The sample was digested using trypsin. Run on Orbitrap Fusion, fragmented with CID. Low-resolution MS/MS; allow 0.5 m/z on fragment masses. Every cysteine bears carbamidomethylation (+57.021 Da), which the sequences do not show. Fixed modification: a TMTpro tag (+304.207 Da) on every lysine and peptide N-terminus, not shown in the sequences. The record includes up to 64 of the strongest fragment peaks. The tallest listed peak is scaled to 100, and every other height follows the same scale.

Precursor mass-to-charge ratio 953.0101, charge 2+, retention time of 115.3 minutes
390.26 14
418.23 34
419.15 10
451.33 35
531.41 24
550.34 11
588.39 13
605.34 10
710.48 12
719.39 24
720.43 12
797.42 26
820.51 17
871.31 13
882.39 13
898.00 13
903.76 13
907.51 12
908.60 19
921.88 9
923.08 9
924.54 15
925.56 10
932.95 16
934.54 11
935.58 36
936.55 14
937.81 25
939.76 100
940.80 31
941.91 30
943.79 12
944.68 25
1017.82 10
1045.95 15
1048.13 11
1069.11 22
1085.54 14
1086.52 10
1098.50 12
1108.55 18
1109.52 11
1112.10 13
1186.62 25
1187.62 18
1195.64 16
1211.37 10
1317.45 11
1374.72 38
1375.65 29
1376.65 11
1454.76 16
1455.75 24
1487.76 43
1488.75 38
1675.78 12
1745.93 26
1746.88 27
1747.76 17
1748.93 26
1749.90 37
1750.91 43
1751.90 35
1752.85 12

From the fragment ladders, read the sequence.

Neutral precursor mass: 1904.006 Da, from m/z 953.0101 at charge 2+.

The y series goes from the C-terminus, and its starting value is water plus a proton (19.018):
y1 451.33: +432.31 = K(+304.21)
y2 550.34: +99.01 = V
y3 710.48: +160.14 = C(+57.02)
y4 797.42: +86.94 = S
y5 925.56: +128.14 = Q
y6 1085.54: +159.98 = C(+57.02)
y7 1186.62: +101.08 = T
y9 1374.72: +188.10 = a gap that fits G + M, or S + T (order open)
y10 1487.76: +113.04 = L/I
From: last y ion; to: whole peptide (MH+); difference: 417.25 = L/I with the terminal +304.21

b series, reading in from the N-terminus, initial value a proton (1.007):
b1 418.23: +417.22 = L/I with the terminal +304.21
b2 531.41: +113.18 = L/I
b3 588.39: +56.98 = G
b4 719.39: +131.00 = M
b5 820.51: +101.12 = T
b7 1108.55: +288.04 = a gap that fits C(+57.02) + Q (order open)
b8 1195.64: +87.09 = S
b10 1454.76: +259.12 = a gap that fits C(+57.02) + V, or M + Q (order open)
MH+ minus water minus the last b ion: 432.24 = K(+304.21)

Matched to ILGMTCQSCVK, 1904.018 Da calc. The steps do not tell L from I, so the letters chosen there are not shown by the ladders.

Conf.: 0.99
What each peak is: 390.26 a1, 418.23 b1, 419.15 b1 isotope, 451.33 y1, 531.41 b2, 550.34 y2, 588.39 b3, 710.48 y3, 719.39 b4, 720.43 b4 isotope, 797.42 y4, 820.51 b5, 907.51 y5-H2O, 925.56 y5, 1085.54 y6, 1086.52 y6 isotope, 1108.55 b7, 1109.52 b7 isotope, 1186.62 y7, 1187.62 y7 isotope, 1195.64 b8, 1374.72 y9, 1375.65 y9 isotope, 1454.76 b10, 1487.76 y10, 1488.75 y10 isotope